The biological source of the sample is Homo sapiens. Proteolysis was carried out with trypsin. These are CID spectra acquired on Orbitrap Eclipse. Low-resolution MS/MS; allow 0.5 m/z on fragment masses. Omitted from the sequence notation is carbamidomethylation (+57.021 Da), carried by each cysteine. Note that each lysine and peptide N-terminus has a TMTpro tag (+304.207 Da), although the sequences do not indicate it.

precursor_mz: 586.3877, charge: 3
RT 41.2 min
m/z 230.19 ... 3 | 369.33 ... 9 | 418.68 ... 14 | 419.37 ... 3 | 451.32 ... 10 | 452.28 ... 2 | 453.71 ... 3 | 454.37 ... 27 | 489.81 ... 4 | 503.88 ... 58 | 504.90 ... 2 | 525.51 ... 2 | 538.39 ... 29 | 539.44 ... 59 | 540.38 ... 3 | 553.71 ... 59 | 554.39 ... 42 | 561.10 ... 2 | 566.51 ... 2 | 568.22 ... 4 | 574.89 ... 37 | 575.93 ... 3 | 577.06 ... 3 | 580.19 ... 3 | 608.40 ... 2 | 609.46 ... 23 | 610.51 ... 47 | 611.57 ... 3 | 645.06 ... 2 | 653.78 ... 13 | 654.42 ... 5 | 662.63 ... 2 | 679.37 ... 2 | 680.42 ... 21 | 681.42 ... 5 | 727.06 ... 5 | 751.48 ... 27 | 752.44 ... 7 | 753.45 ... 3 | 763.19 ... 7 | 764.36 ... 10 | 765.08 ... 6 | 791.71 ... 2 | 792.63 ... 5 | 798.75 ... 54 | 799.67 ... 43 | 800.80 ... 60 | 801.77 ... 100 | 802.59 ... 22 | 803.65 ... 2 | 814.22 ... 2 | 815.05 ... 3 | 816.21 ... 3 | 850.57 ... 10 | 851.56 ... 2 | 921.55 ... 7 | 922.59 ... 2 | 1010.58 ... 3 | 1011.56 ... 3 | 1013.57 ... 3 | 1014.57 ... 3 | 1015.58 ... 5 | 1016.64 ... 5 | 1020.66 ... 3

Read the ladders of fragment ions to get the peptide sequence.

The neutral mass calculated from the precursor m/z 586.3877 and charge 3+ is 1756.141 Da.

The y ions, taken from the C-terminus, build up from water plus a proton (19.018):
y1 451.32: +432.30 = K(+304.21)
y2 538.39: +87.07 = S
y3 609.46: +71.07 = A
y4 680.42: +70.96 = A
y5 751.48: +71.06 = A
y6 850.57: +99.09 = V
y7 921.55: +70.98 = A
y8 1020.66: +99.11 = V
Spacing between the final y ion and MH+: 736.49 = K(+304.21) with the terminal +304.21

We match the spectrum to KVAVAAASK, calculated mass 1756.139 Da.

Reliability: high, 99%
Annotation: 539.44 is b(5)++, 503.88 is b(4)++, 610.51 is b(7)++, 574.89 is b(6)++, 538.39 is y(2)+, 751.48 is y(5)+, 454.37 is b(3)++, 609.46 is y(3)+, 680.42 is y(4)+, 418.68 is b(2)++, 653.78 is b(8)++, 451.32 is y(1)+, 850.57 is y(6)+, 369.33 is b(1)++, 752.44 is y(5)+ isotope, 921.55 is y(7)+, 681.42 is y(4)+ isotope, 1020.66 is y(8)+, 851.56 is y(6)+ isotope, 922.59 is y(7)+ isotope